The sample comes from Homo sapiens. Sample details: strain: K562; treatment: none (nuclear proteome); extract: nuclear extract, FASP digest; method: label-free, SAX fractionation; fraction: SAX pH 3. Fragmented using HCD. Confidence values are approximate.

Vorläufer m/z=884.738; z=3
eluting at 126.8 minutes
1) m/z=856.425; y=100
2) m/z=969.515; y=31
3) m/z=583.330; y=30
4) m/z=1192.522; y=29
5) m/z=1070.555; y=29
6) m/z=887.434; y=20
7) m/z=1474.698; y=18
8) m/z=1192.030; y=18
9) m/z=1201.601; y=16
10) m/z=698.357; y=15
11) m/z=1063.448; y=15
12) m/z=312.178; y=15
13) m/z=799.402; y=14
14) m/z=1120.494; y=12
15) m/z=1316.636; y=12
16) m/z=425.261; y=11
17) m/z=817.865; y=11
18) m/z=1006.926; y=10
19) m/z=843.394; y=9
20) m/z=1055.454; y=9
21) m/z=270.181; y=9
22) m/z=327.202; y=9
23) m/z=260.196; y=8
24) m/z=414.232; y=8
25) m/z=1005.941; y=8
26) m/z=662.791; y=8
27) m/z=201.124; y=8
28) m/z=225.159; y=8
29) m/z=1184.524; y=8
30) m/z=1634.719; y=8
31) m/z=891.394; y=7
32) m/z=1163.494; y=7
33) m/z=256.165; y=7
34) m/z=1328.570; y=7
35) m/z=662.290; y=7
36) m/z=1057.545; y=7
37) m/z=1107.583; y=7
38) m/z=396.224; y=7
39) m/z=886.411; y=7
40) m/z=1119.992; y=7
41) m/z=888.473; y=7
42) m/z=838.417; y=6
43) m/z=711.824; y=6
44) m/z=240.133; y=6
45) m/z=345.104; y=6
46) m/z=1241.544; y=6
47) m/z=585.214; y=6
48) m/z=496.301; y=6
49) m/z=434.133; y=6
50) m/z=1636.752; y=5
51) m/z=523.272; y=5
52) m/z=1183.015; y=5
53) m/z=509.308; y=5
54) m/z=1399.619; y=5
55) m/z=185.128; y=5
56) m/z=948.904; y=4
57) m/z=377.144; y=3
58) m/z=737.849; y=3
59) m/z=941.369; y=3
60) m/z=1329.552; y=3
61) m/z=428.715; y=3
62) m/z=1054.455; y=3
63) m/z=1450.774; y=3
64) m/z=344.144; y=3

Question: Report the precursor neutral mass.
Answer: 2651.192 Da. Working: subtract the proton mass 1.00728 from the m/z, then multiply by 3.

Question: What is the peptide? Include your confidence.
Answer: GLVGSIDNDFC[+57.0215]GTDMTIGTDSALHR [99%]

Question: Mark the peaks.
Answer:
y2: 312.178
y3: 425.261
y4: 496.301
y5: 583.330
y6: 698.357
y7: 799.402
y8: 856.425
y8++: 428.715
y9: 969.515
y10: 1070.555
y11: 1201.601
y12: 1316.636
y14: 1474.698
y14++: 737.849
y15: 1634.719
y15++: 817.865
y16++: 891.394
y17++: 948.904
y18++: 1005.941
y19++: 1063.448
y20++: 1119.992
y21++: 1163.494
y22++: 1192.030
y23++: 1241.544
b3: 270.181
b4: 327.202
b5: 414.232
y8-H2O: 838.417
y19-H2O++: 1054.455
y22-H2O++: 1183.015
b5-H2O: 396.224
b6-H2O: 509.308
internal AL: 185.128
internal SI: 201.124
internal DND: 345.104
internal NDF: 377.144
internal C[+57.0215]GTD: 434.133
y20++ M+1: 1120.494
y22++ M+1: 1192.522

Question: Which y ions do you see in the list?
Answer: y2, y3, y4, y5, y6, y7, y8, y9, y10, y11, y12, y14, y15, y16, y17, y18, y19, y20, y21, y22 and y23.

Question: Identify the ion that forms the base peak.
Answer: The peak at m/z 856.425 is y8: the last 8 residues (GTDSALHR), charge 1+.

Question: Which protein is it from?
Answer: ATP-dependent 6-phosphofructokinase, liver type (PFKL, P17858), residues 160 to 184 (not unique: other genes encoding it, 1).

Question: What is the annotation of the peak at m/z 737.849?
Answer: It is y14++ at m/z 737.849: the last 14 residues (GTDMTIGTDSALHR), charge 2+.